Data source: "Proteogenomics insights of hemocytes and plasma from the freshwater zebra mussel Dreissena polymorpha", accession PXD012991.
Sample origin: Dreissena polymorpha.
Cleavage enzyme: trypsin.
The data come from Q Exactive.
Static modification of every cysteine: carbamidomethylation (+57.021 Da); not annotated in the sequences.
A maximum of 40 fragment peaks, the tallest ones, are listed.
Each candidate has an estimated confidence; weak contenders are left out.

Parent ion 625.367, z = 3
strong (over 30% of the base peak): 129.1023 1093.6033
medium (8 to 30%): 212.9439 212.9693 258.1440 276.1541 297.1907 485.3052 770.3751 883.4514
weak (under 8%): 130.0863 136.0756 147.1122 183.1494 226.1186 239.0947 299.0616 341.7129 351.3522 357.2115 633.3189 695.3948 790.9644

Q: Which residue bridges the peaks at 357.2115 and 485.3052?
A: The residue matching the gap of 128.0937 is lysine (K), residue mass 128.0950.

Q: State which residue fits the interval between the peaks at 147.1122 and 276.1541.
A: A difference of 129.0419 is observed; it matches glutamate (E), residue mass 129.0426.

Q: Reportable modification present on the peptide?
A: The answer is no.

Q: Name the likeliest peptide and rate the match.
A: KLDKPAKPILHNKDEK, 0.99

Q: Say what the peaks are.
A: y1-H2O at 129.10 | y1-NH3 at 130.09 | y1 at 147.11 | y2-H2O at 258.14 | y2 at 276.15 | int. KPA at 297.19 | b3 at 357.21 | b4 at 485.31 | y5 at 633.32 | y12(2+) at 695.39 | y6 at 770.38 | b14-H2O(2+) at 790.96 | y7 at 883.45 | y9 at 1093.60

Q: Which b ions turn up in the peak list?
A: b3 and b4.